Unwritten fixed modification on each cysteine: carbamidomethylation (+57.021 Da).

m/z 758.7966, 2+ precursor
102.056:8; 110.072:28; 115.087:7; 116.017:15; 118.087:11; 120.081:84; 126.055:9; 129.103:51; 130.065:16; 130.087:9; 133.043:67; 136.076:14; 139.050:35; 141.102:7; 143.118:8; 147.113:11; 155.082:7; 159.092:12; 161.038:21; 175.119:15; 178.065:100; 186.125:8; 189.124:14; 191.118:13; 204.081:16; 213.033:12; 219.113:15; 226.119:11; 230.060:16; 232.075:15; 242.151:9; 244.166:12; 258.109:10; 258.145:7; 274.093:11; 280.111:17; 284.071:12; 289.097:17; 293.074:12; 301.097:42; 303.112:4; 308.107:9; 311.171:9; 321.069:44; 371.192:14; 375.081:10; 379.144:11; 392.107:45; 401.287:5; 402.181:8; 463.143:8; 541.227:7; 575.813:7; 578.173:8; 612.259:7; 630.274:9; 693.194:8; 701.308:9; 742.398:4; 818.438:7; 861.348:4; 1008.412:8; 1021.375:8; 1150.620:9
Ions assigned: 118.087 = y1, 189.124 = y2, 321.069 = b2, 392.107 = b3, 463.143 = b4, 578.173 = b5, 693.194 = b6, 1021.375 = b9, 133.043 = a1, 293.074 = a2, 258.109 = internal AAD, 303.112 = internal CAA, 379.144 = internal ACF, 102.056 = imm E, 120.081 = imm F
Leading candidate: CCAADDKEACFAV
Est. probability: 99%
PTMs: only the fixed ones
Theoretical neutral mass: 1515.5792 Da
Precursor mass error: -0.4 ppm
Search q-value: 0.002
From protein: Albumin (ALB, P02769)
Specificity: one end was not made by the enzyme

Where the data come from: Sample origin: Homo sapiens. Proteolysis was carried out with trypsin. Tandem mass spectra were obtained on Q Exactive by means of HCD fragmentation.